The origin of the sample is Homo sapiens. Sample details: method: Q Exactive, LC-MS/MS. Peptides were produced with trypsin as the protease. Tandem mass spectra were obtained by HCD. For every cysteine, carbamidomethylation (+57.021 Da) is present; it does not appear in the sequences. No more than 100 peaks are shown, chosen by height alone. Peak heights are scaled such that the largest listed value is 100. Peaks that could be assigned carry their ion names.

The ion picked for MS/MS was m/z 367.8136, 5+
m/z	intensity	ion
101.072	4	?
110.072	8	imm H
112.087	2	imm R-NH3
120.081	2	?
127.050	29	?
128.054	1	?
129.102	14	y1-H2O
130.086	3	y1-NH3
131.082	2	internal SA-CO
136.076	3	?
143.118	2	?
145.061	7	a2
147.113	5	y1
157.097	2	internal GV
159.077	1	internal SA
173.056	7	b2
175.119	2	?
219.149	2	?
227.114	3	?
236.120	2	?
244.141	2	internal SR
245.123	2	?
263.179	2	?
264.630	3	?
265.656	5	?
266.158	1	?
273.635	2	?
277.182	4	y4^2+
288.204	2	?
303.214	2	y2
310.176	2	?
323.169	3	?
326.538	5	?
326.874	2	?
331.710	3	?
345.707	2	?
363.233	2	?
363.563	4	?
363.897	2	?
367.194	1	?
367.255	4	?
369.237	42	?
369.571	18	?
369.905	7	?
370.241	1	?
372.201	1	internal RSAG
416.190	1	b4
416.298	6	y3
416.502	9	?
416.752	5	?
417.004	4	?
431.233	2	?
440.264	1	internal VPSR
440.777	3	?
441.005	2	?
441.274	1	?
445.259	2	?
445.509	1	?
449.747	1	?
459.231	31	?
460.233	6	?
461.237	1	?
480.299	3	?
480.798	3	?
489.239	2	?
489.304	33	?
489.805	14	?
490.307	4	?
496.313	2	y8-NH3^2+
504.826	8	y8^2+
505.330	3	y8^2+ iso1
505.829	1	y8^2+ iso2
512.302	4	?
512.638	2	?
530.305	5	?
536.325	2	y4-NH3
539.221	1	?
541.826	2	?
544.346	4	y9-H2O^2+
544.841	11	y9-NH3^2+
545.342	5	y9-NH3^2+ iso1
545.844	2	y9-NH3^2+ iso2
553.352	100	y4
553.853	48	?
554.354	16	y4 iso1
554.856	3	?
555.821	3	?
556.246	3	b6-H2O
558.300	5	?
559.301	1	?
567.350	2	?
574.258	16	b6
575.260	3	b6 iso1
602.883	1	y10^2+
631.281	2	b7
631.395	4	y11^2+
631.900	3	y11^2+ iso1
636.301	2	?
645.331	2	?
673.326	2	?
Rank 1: GDSRSAGVPSRVIHIRK
P(correct): 99%
Mods: none | Explained intensity: 40% | Bonds covered: 9 of 16 | From protein: Polypyrimidine tract-binding protein 1 (PTBP1, P26599) | Residues: 49-65 | Organism: Homo sapiens | Measured neutral mass: 1834.032 Da | Stretches of unproven order: G1-D2, S3-R4, S5-A6, V8-P9, S10-I13